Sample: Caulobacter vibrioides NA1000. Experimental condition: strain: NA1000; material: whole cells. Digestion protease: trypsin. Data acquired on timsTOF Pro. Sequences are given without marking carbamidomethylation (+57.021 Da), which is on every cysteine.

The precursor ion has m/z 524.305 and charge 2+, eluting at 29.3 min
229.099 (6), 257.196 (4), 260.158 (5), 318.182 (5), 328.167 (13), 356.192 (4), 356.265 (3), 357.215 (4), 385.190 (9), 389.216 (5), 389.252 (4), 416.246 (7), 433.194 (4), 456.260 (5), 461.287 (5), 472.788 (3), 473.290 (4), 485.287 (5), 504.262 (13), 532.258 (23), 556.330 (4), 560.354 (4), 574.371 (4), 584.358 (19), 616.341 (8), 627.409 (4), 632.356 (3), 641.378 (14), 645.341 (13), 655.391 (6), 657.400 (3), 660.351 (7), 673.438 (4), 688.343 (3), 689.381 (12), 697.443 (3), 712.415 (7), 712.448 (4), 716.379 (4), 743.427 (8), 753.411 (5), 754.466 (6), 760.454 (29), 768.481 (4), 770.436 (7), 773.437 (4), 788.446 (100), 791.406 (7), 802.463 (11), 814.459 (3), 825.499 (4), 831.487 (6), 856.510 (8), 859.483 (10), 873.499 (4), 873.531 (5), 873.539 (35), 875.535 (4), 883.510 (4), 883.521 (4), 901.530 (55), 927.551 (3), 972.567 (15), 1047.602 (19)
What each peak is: 260.16 y3; 791.41 y8; 257.20 b2; 485.29 b4; 584.36 b5; 641.38 b6; 788.45 b7; 901.53 b8; 972.57 b9; 389.22 y4-H2O; 770.44 b7-H2O; 883.52 b8-H2O; 760.45 a7; 873.53 a8; 1047.60 parent; 318.18 int(GFI); 328.17 int(PMV); 385.19 int(PMVG); 456.26 int(KPMV); 532.26 int(PMVGF); 645.34 int(PMVGFI)
Peptide candidates:
1) KKPMVGFIAG [99%]
Modified residues: none | Theoretical neutral mass: 1046.5947 Da | Cleavages seen: 7 of 9 | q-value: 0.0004 | Protein match: Succinate--CoA ligase [ADP-forming] subunit alpha (sucD, A0A0H3C3C4) | Residues: 231-240 | Taxon: Caulobacter vibrioides | Specificity: one end was not made by the enzyme | Residues the ladder does not order: P3-M4